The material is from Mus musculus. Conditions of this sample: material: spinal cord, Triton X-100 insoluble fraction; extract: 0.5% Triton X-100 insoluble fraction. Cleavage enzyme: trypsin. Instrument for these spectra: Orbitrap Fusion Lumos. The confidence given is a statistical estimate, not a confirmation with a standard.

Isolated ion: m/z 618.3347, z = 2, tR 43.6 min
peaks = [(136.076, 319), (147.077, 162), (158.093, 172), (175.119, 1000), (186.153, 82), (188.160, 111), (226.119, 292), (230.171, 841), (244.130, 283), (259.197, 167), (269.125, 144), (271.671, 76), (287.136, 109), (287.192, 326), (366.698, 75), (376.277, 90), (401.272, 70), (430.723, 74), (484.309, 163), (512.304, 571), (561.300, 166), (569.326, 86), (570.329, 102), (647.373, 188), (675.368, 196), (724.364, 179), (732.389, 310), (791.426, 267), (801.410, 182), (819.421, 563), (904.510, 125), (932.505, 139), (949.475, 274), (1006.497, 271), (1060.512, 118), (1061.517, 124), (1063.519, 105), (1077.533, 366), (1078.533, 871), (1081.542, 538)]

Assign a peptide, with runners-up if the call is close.
[TMT6plex]-GPQYGSLER
Estimated confidence: confident, 99%
Could also be: none

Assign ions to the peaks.
y1 (175.119); y5 (561.300); y6 (724.364); y8 (949.475); b1 (287.192); b3 (512.304); b4 (675.368); b5 (732.389); b6 (819.421); b7 (932.505); y1-NH3 (158.093); y2-NH3 (287.136); y4-NH3^2 (244.130); b6-H2O (801.410); a1 (259.197); a3 (484.309); a4 (647.373); a6 (791.426); a7 (904.510); int(PQ) (226.119); Imm-Y (136.076); whole tag (230.171)

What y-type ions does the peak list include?
y1, y5, y6 and y8.

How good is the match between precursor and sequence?
With a calculated m/z of 618.3327, the error comes to +3.2 ppm.

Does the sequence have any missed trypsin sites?
No missed cleavages.